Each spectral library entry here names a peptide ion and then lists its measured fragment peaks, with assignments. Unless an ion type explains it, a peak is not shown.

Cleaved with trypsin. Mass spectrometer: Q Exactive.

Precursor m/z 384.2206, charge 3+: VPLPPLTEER
102.055; 9 (imm E)
112.087; 6 (imm R-NH3)
158.092; 9 (y1-NH3)
169.133; 22 (a2)
175.119; 62 (y1)
197.128; 27 (b2)
304.163; 12 (y2)
379.270; 8 (a4)
405.248; 6 (int PLPP)
407.265; 66 (b4)
412.218; 13 (y7-H2O^2)
415.192; 10 (y3-H2O)
433.202; 39 (y3)
476.321; 11 (a5)
504.315; 25 (b5)
534.250; 100 (y4)
617.405; 6 (b6)
647.336; 9 (y5)
726.380; 12 (y6-H2O)
744.385; 7 (y6)
Match confidence: high, 99%

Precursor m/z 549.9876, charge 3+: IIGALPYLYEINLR
102.055; 7 (imm E)
136.075; 100 (imm Y)
157.133; 3 (int AL-CO)
158.092; 2 (y1-NH3)
171.113; 4 (int IG)
175.118; 20 (y1)
183.148; 3 (int LP-CO)
185.128; 4 (int AL)
199.180; 45 (a2)
211.143; 4 (int LP)
227.175; 9 (b2)
228.134; 3 (int IN)
233.129; 11 (int PY-CO)
242.150; 6 (int IGA)
261.123; 6 (int PY)
265.119; 3 (int YE-CO)
293.113; 2 (int YE)
327.240; 2 (a4)
355.233; 14 (b4)
374.207; 14 (int LPY)
385.217; 6 (y3-NH3)
402.245; 16 (y3)
440.322; 5 (a5)
468.315; 14 (b5)
487.290; 5 (int LPYL)
515.328; 36 (y4)
537.372; 3 (a6)
565.371; 7 (b6)
626.363; 4 (y5-H2O)
644.371; 33 (y5)
728.433; 7 (b7)
807.434; 40 (y6)
841.512; 3 (b8)
920.517; 22 (y7)
1083.575; 5 (y8)
1180.630; 10 (y9)
Match confidence: high, 99%

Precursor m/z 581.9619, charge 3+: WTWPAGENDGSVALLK
101.071; 4 (int AG-CO)
102.055; 27 (imm E)
129.065; 5 (int AG)
129.102; 30 (y1-H2O)
130.086; 21 (y1-NH3)
141.102; 12 (int PA-CO)
143.117; 7 (int VA-CO)
147.112; 40 (y1)
157.133; 6 (int AL-CO)
159.076; 12 (int GE-CO)
159.091; 100 (imm W)
159.112; 5 (int SV-CO)
169.096; 16 (int PA)
171.112; 10 (int VA)
185.128; 7 (int AL)
187.071; 26 (int GE)
187.106; 5 (int SV)
202.081; 5 (int ND-CO)
226.118; 10 (int PAG)
230.077; 9 (int ND)
260.139; 4 (a2)
260.197; 12 (y2)
270.125; 3 (b2-H2O)
288.133; 4 (b2)
371.229; 3 (int SVAL)
373.280; 16 (y3)
416.139; 4 (int GEND)
444.316; 40 (y4)
456.201; 20 (b3-H2O)
469.205; 4 (int PAGEN)
474.210; 5 (b3)
543.274; 4 (y11-NH3^2)
543.385; 25 (y5)
553.256; 7 (b4-H2O)
571.265; 9 (b4)
584.229; 13 (int PAGEND)
624.294; 4 (b5-H2O)
630.417; 17 (y6)
687.439; 25 (y7)
699.324; 3 (b6)
802.467; 14 (y8)
898.490; 3 (y9-H2O)
899.484; 7 (y9-NH3)
916.509; 15 (y9)
1085.542; 3 (y11-NH3)
1102.569; 4 (y11)
Match confidence: high, 99%

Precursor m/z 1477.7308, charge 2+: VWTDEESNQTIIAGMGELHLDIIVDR
158.092; 4 (y1-NH3)
159.091; 6 (imm W)
175.118; 100 (y1)
217.082; 5 (int TD)
258.160; 3 (a2)
290.146; 4 (y2)
346.124; 4 (int TDE)
374.116; 5 (int DEE)
387.202; 3 (b3)
389.213; 42 (y3)
403.159; 4 (int WTD)
431.188; 4 (int SNQT)
475.164; 8 (int TDEE)
502.226; 5 (b4)
502.295; 43 (y4)
532.200; 6 (int WTDE)
603.279; 4 (a5)
613.262; 5 (b5-H2O)
615.381; 73 (y5)
631.274; 6 (b5)
730.408; 21 (y6)
760.312; 6 (b6)
829.333; 4 (b7-H2O)
843.490; 36 (y7)
847.346; 5 (b7)
943.370; 3 (b8-H2O)
944.370; 4 (b8-NH3)
961.385; 9 (b8)
980.549; 49 (y8)
1071.433; 5 (b9-H2O)
1072.418; 10 (b9-NH3)
1089.436; 17 (b9)
1093.632; 28 (y9)
1098.070; 5 (y20^2)
1172.481; 16 (b10-H2O)
1190.490; 13 (b10)
1222.684; 8 (y10)
1227.126; 4 (y22^2)
1279.695; 36 (y11)
1285.570; 11 (b11-H2O)
1303.578; 7 (b11)
1398.639; 4 (b12-H2O)
1399.618; 4 (b12-NH3)
1410.736; 13 (y12)
1416.664; 4 (b12)
1467.757; 66 (y13)
1468.736; 48 (prec-H2O^2)
1469.197; 15 (prec-NH3^2)
1487.685; 4 (b13)
1538.793; 81 (y14)
1651.880; 65 (y15)
1764.965; 19 (y16)
1866.005; 16 (y17)
Match confidence: high, 99%

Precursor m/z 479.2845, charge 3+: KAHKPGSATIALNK
101.108; 4 (a1)
110.071; 33 (imm H)
129.102; 100 (y1-H2O)
130.086; 17 (y1-NH3)
147.112; 27 (y1)
182.128; 3 (b2-H2O)
183.112; 5 (b2-NH3)
200.139; 8 (b2)
244.129; 4 (y2-NH3)
261.156; 5 (y2)
337.198; 5 (b3)
374.240; 5 (y3)
414.195; 2 (int PGSAT)
445.276; 13 (y4)
465.290; 5 (b4)
531.803; 5 (b11^2)
558.359; 7 (y5)
659.406; 5 (y6)
954.517; 3 (y10-NH3)
971.545; 18 (y10)
1099.635; 3 (y11)
Match confidence: high, 99%